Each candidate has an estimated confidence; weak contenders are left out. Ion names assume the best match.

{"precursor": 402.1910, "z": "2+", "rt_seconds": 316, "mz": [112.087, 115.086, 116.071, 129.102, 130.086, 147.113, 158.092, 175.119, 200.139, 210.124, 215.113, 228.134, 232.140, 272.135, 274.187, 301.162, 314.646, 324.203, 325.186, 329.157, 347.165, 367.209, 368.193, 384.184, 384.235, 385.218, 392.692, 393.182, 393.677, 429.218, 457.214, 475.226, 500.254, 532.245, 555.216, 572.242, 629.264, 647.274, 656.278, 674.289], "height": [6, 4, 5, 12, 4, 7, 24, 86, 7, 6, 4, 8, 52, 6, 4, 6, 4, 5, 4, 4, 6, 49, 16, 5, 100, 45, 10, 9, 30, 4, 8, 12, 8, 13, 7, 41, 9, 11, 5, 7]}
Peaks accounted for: {"175.119": "y1", "232.140": "y2", "347.165": "y3", "457.214": "b4", "572.242": "b5", "629.264": "b6", "158.092": "y1-NH3", "215.113": "y2-NH3", "329.157": "y3-H2O", "429.218": "a4", "393.182": "prec-H2O^2", "393.677": "prec-NH3^2", "112.087": "immonium R-NH3"}
Potential peptides:
1) DIPMDGR	likely, 80%
Observed mass: 802.367 Da

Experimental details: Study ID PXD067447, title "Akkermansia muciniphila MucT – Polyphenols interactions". The biological material was derived from Akkermansia muciniphila ATCC BAA-835. Experimental condition: strain: MucT (ATCC BAA-835); material: cells; medium: basal medium; treatment: vehicle control; time: 21 h. Protease used: trypsin. How were the spectra acquired? On Orbitrap Exploris 480, using HCD.